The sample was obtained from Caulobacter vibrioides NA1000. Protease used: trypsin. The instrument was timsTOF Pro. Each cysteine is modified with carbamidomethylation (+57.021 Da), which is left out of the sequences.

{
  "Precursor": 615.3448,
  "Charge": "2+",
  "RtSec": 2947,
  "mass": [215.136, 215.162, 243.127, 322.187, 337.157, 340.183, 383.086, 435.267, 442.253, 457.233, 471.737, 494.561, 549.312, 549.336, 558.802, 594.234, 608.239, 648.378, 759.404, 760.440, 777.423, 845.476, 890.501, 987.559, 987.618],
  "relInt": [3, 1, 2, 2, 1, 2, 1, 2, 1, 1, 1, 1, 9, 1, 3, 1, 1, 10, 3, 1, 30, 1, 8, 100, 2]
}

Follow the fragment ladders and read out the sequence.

The 2+ precursor at m/z 615.3448 corresponds to a neutral mass of 1228.675 Da.

We read the y series from the C-terminus, starting from water plus a proton (19.018):
y2 322.187: +303.169 = possibly F + R (order not shown)
y3 435.267: +113.080 = L/I
y4 549.312: +114.045 = N
y5 648.378: +99.066 = V
y6 777.423: +129.045 = E
y7 890.501: +113.078 = L/I
y8 987.559: +97.058 = P
What is left from the last y ion to MH+: 242.12 = possibly E + L/I, or K + N (order not shown)

Combined: {242.12}PLEVNL{303.169}. These steps give only the mass of each gap. L = Leu or Ile.

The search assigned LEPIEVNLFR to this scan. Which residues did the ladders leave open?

242.12: LE, 242.127 by calculation
303.169: FR, 303.170 by calculation
Calculated mass 1228.682 Da; observed 1228.675 Da.

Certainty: 0.99
Fragment matches: 215.136 -> a2, 322.187 -> y2, 340.183 -> b3, 435.267 -> y3, 549.312 -> y4, 558.802 -> y9^2, 648.378 -> y5, 759.404 -> y6-H2O, 777.423 -> y6, 890.501 -> y7, 987.559 -> y8